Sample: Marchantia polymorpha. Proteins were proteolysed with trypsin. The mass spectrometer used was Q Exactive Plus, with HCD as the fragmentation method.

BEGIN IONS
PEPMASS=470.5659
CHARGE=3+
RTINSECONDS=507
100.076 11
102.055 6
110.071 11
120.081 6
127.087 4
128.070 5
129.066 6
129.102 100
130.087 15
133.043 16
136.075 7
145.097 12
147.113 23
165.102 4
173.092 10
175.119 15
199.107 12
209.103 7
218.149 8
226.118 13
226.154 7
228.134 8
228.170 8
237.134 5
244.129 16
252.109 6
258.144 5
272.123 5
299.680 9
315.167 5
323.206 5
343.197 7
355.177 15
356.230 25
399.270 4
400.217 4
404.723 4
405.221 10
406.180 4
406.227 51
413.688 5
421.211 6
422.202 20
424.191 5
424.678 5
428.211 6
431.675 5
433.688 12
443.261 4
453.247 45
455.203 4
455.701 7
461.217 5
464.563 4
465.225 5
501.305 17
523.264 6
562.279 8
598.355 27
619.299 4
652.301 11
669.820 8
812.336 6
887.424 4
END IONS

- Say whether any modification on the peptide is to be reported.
  Modified: yes (carbamidomethylation on C7).

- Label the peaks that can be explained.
  147.113: y1 | 501.305: y4 | 598.355: y5 | 299.680: y5(2+) | 887.424: y7 | 562.279: y9(2+) | 619.299: y10(2+) | 669.820: y11(2+) | 173.092: b2 | 424.191: b4 | 523.264: b5 | 652.301: b6 | 812.336: b7 | 455.203: b8(2+) | 129.102: y1-18 | 130.087: y1-17 | 258.144: y2-18 | 406.180: b4-18 | 145.097: a2 | 464.563: precursor-18(3+) | 323.206: internal PPK | 102.055: E immonium | 110.071: H immonium | 133.043: C(cam) immonium

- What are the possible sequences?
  {"ATNHVEC(cam)PPKEK": "secure"}

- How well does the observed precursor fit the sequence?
  From the calculated m/z, 470.5662, an error of -0.7 ppm follows.

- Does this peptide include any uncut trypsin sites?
  Missed cleavages: 1; C-terminal to K10.

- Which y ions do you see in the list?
  y1, y4, y5, y7, y9, y10 and y11.

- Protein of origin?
  ENTH domain-containing protein (AXG93_3524s1160, A0A176WT54), residues 271 to 282.